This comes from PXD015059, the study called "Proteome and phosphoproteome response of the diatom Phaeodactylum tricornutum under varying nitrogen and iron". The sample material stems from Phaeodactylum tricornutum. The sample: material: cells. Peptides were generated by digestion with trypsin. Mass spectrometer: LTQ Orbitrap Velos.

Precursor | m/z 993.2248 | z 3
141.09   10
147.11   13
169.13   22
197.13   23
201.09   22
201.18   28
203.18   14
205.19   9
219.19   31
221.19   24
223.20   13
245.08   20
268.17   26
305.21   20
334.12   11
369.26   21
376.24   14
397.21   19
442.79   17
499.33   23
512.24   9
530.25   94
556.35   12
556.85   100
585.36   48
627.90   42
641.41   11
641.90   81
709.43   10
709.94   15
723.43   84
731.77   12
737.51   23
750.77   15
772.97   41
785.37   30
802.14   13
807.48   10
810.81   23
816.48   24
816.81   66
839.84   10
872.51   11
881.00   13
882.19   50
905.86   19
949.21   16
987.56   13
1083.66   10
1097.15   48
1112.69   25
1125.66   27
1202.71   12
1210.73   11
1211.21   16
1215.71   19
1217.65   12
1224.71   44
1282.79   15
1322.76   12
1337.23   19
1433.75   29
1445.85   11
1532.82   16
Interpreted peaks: y3 (334.12) | y5 (530.25) | y8 (785.37) | y12 (1532.82) | b1 (737.51) | b1^2+ (369.26) | b2^2+ (442.79) | b3^2+ (499.33) | b4 (1112.69) | b4^2+ (556.85) | b5^2+ (585.36) | b6 (1282.79) | b6^2+ (641.90) | b7 (1445.85) | b7^2+ (723.43) | b8^2+ (772.97) | b9^2+ (816.48) | b10^2+ (881.00) | b11^2+ (1097.15) | b12^2+ (1125.66) | b14^2+ (1224.71) | b16^2+ (1322.76) | y2-18 (245.08) | b9-18^2+ (807.48) | b14-18^2+ (1215.71) | internal PV-28 (169.13) | internal PV (197.13) | internal AE (201.09) | internal PVA (268.17) | internal PVAE (397.21) | whole tag (305.21)
Peptide: (itraq8)-K(itraq8)FLDGIYVSEK(itraq8)GPTPVAED
How sure: 99%
Chemical formula: C115[13C]21H217N30[15N]3O40
Precursor mass error: -1.7 ppm
Cleavages seen: 14 of 18
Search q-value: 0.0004
Protein: Large ribosomal subunit protein uL6 alpha-beta domain-containing protein (PHATRDRAFT_19025, B7FUB2)
Organism: Phaeodactylum tricornutum